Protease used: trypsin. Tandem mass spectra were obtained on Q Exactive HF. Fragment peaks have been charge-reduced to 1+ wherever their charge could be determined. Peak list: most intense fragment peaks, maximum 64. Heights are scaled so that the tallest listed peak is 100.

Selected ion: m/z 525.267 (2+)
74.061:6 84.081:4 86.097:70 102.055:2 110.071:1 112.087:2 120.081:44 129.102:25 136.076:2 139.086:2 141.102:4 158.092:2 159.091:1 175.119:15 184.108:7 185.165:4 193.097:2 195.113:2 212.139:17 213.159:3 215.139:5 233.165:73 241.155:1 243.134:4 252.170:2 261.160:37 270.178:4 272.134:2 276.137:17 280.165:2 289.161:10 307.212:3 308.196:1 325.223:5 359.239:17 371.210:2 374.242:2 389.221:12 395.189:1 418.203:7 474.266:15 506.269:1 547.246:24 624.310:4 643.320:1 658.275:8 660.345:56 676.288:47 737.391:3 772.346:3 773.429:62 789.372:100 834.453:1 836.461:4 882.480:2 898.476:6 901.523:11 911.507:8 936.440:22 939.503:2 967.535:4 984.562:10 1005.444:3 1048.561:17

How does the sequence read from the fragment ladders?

Taking the precursor at m/z 525.267 with its charge of 2+, we get a neutral mass of 1048.519 Da.

Stepping through the y ions from the C-terminus, beginning from water plus a proton (19.018):
y1 175.119: +156.101 = R
y2 289.161: +114.042 = N
y3 418.203: +129.042 = E
y4 547.246: +129.043 = E
y5 676.288: +129.042 = E
y6 789.372: +113.084 = L/I
y7 936.440: +147.068 = F
From the end of the y ladder to the whole peptide (MH+): 113.09 = L/I

b ladder, read from the N-terminal end, beginning with a proton (1.007):
b2 261.160: +260.153 = a gap consistent with F + L/I
b3 374.242: +113.082 = L/I

matched_peptide = LFLEEENR; calculated_mass = 1048.519 Da. The masses do not tell L from I, so that choice is not read from the ladders.

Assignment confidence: 0.99
Peak labels:
L/I immonium 86.097
E immonium 102.055
R-NH3 immonium 112.087
F immonium 120.081
y1-NH3 158.092
y1 175.119
internal LE-CO 215.139
a2 233.165
internal LE 243.134
b2 261.160
y2-NH3 272.134
y2 289.161
b3 374.242
y6++ 395.189
y3 418.203
y4 547.246
y5-H2O 658.275
y5 676.288
y6-NH3 772.346
y6 789.372
y7 936.440